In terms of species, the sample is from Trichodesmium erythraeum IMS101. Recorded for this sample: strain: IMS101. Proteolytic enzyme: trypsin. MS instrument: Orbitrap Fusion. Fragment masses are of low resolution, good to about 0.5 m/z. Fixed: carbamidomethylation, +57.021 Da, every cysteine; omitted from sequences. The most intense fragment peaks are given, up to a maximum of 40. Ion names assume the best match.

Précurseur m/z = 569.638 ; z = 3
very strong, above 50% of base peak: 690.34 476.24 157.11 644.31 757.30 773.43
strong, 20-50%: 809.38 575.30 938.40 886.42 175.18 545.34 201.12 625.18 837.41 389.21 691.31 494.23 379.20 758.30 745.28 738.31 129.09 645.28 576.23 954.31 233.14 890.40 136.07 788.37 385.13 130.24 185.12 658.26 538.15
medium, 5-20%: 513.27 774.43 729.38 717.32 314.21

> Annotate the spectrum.
157.11 = y1-H2O; 175.18 = y1; 379.20 = b7²⁺; 389.21 = y3; 476.24 = y4; 513.27 = b5-H2O; 575.30 = y5; 644.31 = b6; 645.28 = b6 isotope; 690.34 = y6; 691.31 = y6 isotope; 757.30 = b7; 758.30 = b7 isotope; 837.41 = y7

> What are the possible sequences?
SKEADLILM(ox)DVSLTR
Probability correct: 99%

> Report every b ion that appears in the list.
b6 and b7.

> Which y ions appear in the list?
y1, y3, y4, y5, y6 and y7.